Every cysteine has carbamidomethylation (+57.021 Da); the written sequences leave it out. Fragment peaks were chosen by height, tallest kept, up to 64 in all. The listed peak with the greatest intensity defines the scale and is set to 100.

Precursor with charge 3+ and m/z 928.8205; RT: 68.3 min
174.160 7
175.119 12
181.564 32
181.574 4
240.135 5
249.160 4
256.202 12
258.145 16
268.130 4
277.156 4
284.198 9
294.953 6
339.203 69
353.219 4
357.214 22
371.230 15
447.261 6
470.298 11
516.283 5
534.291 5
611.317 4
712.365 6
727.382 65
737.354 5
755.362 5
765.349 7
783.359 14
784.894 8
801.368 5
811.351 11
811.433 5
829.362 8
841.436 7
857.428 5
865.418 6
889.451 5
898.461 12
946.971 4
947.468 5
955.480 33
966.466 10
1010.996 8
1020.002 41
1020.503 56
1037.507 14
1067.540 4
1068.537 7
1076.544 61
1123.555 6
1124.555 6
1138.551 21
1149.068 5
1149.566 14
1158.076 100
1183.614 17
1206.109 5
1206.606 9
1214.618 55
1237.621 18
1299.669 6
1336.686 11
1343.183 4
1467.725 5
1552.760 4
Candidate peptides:
1) VSK(ac)LYLENNIDNRPFQVTTTSFR - 0.99
Modified residues: acetylation on K3; Monoisotopic mass: 2783.4242 Da; Error: +5.5 ppm; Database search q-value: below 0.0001; Species: Saccharomyces cerevisiae; Measured neutral mass: 2783.440 Da; Stretches of unproven order: N12-R13, P14-Q16, T19-F22
Fragment ions:
175.12: y1 +R
611.32: y5
712.37: y6 +T
811.43: y7 +V
1183.61: y10 +PFQ
727.38: y12 2+ +NR
784.89: y13 2+ +D
841.44: y14 2+ +I
898.46: y15 2+ +N
955.48: y16 2+ +N
1020.00: y17 2+ +E
1076.54: y18 2+ +L
1158.08: y19 2+ +Y
1214.62: y20 2+ +L
1299.67: y21 2+ +K(ac)
1343.18: y22 2+ +S
357.21: b3 +VSK(ac)
470.30: b4 +L
889.45: y15-H2O 2+
946.97: y16-NH3 2+
1011.00: y17-H2O 2+
1067.54: y18-H2O 2+
1149.07: y19-H2O 2+
1149.57: y19-NH3 2+
1206.11: y20-NH3 2+
339.20: b3-H2O
240.14: int. SK(ac)-H2O
249.16: int. LY-CO
256.20: int. K(ac)L-CO
258.15: int. SK(ac)
277.16: int. LY
284.20: int. K(ac)L
353.22: int. SK(ac)L-H2O
371.23: int. SK(ac)L
447.26: int. K(ac)LY
534.29: int. SK(ac)LY
947.47: y16-NH3 2+ M+1
1020.50: y17 2+ M+1
1206.61: y20-NH3 2+ M+1

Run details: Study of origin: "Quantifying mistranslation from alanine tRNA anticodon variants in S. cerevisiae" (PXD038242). The sample originates from Saccharomyces cerevisiae. Recorded for this sample: material: cells; medium: medium lacking leucine and uracil. Digestion was done with trypsin. Which instrument and fragmentation? Orbitrap Eclipse and HCD.